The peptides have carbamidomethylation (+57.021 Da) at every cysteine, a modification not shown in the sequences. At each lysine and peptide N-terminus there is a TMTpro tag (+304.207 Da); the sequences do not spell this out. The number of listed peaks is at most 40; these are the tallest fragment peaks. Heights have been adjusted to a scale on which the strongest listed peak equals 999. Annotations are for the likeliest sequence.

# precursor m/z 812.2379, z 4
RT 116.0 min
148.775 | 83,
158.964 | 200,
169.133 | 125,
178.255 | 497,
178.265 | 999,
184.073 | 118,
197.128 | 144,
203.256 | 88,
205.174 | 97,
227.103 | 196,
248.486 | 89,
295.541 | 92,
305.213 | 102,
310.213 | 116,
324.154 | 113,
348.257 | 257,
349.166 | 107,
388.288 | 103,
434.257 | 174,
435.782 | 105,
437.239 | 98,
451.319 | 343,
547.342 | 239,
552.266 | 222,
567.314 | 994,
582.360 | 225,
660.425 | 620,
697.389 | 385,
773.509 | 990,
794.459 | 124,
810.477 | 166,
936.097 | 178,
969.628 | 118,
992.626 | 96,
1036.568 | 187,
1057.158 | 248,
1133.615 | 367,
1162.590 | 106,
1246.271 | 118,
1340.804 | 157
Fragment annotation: 169.13 -> internal PV-CO, 197.13 -> internal PV, 227.10 -> internal EP, 305.21 -> intact tag, 310.21 -> internal LPV, 324.15 -> internal EPP, 434.26 -> b_1, 437.24 -> internal LEPP, 451.32 -> y_1, 547.34 -> b_2, 552.27 -> internal PPEID, 567.31 -> y_7++, 582.36 -> y_2, 660.43 -> b_3, 697.39 -> y_3, 773.51 -> b_4, 810.48 -> y_4, 936.10 -> b_11++, 969.63 -> b_6, 1036.57 -> y_6, 1057.16 -> b_13++, 1133.62 -> y_7
Candidate peptides:
1) ELLLPVLIKDQLEPPEIDMK	99%
Mods: only the fixed ones; Monoisotopic mass: 3244.9178 Da; Precursor error: +1.4 ppm; Explained intensity: 65%; Backbone bonds with an ion: 12 of 19; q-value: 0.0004; Protein match: Titin (Ttn, A2ASS6); Location: 28249-28268

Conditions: The sample under study is from Mus musculus. Conditions of this sample: material: heart. Digestion enzyme: trypsin. Fragmentation by HCD; spectra measured on Orbitrap Fusion Lumos.